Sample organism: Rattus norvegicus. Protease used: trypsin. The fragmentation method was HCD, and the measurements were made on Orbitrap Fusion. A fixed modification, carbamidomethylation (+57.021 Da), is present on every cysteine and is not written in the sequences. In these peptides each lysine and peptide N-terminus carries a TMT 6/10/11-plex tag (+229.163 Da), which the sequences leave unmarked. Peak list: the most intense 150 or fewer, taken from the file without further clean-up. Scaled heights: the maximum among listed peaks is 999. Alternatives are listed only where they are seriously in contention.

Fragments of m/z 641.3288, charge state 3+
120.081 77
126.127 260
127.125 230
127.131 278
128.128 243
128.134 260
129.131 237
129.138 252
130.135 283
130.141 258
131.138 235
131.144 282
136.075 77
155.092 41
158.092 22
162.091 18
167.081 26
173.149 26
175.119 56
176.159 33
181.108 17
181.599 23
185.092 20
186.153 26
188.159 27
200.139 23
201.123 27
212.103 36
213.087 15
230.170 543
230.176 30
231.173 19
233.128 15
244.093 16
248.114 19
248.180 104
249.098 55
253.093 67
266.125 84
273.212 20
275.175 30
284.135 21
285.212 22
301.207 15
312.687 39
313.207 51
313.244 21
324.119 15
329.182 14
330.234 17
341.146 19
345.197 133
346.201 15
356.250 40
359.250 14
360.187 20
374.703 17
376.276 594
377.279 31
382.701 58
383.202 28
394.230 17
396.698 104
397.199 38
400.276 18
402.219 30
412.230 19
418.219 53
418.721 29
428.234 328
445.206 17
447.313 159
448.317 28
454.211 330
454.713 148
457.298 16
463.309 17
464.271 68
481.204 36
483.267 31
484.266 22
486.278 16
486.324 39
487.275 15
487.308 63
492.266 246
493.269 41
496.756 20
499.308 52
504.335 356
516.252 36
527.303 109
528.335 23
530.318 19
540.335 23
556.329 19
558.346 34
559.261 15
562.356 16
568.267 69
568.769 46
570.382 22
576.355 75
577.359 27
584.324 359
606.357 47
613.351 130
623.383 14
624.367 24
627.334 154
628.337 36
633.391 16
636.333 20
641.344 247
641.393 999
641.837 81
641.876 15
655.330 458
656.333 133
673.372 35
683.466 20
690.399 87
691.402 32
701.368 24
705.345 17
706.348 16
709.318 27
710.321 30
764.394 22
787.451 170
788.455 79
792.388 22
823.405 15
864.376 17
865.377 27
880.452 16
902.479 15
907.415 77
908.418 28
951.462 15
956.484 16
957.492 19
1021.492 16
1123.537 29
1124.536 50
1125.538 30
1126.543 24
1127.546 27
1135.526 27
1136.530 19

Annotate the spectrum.
376.276: y(1) +K
447.313: y(2) +A
576.355: y(3) +E
690.399: y(4) +N
787.451: y(5) +P
394.230: y(5)^2
902.479: y(6) +D
345.197: b(1) +D
492.266: b(2) +F
655.330: b(3) +Y
792.388: b(4) +H
396.698: b(4)^2
907.415: b(5) +D
454.211: b(5)^2
1135.526: b(7) +LD
568.267: b(7)^2
359.250: y(1)-NH3
558.346: y(3)-H2O
673.372: y(4)-NH3
445.206: b(5)-H2O^2
559.261: b(7)-H2O^2
464.271: a(2)
627.334: a(3)
764.394: a(4)
185.092: int DP-CO
212.103: int PN
213.087: int DP
244.093: int NE
253.093: int HD
341.146: int PNE
481.204: int HDLD
120.081: immonium F
136.075: immonium Y
230.170: whole tag
126.127: reporter
127.125: reporter
127.131: reporter
128.128: reporter
128.134: reporter
129.131: reporter
129.138: reporter
130.135: reporter
130.141: reporter
131.138: reporter
131.144: reporter
231.173: whole tag 13C
346.201: b(1) 13C
377.279: y(1) 13C
397.199: b(4)^2 13C
448.317: y(2) 13C
454.713: b(5)^2 13C
493.269: b(2) 13C
568.769: b(7)^2 13C
577.359: y(3) 13C
628.337: a(3) 13C
656.333: b(3) 13C
691.402: y(4) 13C
788.455: y(5) 13C
908.418: b(5) 13C
1136.530: b(7) 13C

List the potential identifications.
{"DFYHDLDPNEAK": "99%"}

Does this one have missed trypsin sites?
The peptide contains none.